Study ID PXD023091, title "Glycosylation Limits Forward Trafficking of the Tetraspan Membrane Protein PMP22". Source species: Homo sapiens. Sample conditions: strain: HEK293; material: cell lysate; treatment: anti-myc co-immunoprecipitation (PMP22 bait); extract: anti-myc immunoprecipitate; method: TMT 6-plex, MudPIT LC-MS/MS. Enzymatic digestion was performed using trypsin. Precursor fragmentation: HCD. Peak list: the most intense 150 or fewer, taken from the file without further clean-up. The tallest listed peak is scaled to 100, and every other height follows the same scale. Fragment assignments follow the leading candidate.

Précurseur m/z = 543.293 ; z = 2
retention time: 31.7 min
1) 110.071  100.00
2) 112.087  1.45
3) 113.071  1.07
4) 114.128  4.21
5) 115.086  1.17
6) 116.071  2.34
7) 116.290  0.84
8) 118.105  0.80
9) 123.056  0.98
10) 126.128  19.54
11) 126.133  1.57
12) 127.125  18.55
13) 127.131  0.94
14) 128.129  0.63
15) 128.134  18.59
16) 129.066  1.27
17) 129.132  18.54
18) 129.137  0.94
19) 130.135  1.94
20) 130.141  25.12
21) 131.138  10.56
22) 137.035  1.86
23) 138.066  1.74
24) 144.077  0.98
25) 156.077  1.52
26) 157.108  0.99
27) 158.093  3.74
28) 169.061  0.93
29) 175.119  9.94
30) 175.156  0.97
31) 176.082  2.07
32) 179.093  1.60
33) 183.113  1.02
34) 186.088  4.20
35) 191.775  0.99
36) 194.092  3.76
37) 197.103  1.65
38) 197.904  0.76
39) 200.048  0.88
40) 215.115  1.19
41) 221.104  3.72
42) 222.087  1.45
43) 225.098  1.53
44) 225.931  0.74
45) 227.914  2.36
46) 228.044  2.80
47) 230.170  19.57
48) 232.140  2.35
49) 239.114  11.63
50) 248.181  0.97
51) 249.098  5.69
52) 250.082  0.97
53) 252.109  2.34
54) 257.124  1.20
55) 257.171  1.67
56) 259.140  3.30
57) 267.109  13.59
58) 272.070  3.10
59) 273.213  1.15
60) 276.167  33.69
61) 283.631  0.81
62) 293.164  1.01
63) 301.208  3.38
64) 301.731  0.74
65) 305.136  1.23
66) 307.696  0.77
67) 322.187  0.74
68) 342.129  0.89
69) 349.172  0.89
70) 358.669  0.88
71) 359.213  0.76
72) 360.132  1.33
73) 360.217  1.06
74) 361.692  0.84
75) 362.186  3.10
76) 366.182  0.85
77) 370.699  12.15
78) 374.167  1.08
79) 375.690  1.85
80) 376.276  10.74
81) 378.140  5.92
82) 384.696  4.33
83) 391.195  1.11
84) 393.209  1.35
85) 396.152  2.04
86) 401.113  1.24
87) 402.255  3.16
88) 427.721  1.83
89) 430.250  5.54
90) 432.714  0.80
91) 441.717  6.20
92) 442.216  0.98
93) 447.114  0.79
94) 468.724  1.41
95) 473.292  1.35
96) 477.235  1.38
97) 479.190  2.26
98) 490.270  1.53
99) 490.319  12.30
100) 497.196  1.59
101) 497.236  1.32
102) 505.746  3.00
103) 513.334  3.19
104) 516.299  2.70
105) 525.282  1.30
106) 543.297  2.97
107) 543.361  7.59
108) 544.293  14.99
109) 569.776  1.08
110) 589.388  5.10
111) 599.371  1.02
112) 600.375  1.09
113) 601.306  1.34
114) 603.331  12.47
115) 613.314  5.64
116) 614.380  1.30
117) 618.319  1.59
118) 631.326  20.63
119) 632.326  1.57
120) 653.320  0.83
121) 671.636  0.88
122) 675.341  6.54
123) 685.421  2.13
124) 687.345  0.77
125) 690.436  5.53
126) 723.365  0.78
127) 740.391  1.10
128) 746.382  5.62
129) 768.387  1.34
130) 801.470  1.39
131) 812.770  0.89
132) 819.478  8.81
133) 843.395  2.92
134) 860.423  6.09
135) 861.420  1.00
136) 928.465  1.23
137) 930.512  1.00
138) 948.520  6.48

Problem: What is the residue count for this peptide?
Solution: Residues: 7.

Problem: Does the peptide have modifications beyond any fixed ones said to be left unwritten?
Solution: Yes, list a TMT 6/10/11-plex tag on K7.

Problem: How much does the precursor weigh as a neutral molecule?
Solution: The value is 1084.571 Da, the product of (m/z − 1.00728) and 2.

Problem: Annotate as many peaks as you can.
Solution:
376.276,y1
490.319,y2
589.388,y3
690.436,y4
819.478,y5
948.520,y6
267.109,b2
396.152,b3
497.196,b4
473.292,y2-17
801.470,y5-18
930.512,y6-18
249.098,b2-18
378.140,b3-18
479.190,b4-18
239.114,a2
543.297,parent(2+)
110.071,imm. H
230.170,cleaved tag
126.128,reporter ion
126.133,reporter ion
127.125,reporter ion
127.131,reporter ion
128.129,reporter ion
128.134,reporter ion
129.132,reporter ion
129.137,reporter ion
130.135,reporter ion
130.141,reporter ion
131.138,reporter ion

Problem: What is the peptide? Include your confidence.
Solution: HEETVNK[TMT6plex]
Match confidence: 0.99